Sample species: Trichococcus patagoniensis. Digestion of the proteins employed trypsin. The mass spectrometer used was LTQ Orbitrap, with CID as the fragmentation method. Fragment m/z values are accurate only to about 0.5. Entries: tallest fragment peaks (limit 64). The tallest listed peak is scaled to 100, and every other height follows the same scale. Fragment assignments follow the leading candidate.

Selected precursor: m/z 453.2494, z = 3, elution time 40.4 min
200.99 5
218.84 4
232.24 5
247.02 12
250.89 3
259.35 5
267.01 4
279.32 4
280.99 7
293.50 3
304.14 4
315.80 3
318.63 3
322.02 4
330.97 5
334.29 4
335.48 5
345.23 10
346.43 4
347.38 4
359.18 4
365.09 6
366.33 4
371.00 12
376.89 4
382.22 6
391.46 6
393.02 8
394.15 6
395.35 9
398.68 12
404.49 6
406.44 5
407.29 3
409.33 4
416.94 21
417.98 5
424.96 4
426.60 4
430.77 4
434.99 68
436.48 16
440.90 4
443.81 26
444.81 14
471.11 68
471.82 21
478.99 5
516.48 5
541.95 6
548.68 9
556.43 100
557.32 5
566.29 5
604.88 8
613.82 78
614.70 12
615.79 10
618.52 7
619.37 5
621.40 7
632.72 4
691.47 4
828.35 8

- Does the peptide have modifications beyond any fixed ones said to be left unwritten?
  No modification to report.

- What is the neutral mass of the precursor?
  A neutral mass of 1356.726 Da follows from (m/z − 1.00728) × 3.

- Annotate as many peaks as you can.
  y6 828.35 | y7++ +L 471.11 | y9++ +GI 556.43 | y10++ +D 613.82 | b2 +MD 247.02 | b4 +GI 416.94 | b7++ +LPL 371.00 | b4 iso1 417.98

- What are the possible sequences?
  MDGILPLWKER 99%

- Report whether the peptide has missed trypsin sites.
  1: after K9.

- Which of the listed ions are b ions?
  b2, b4 and b7.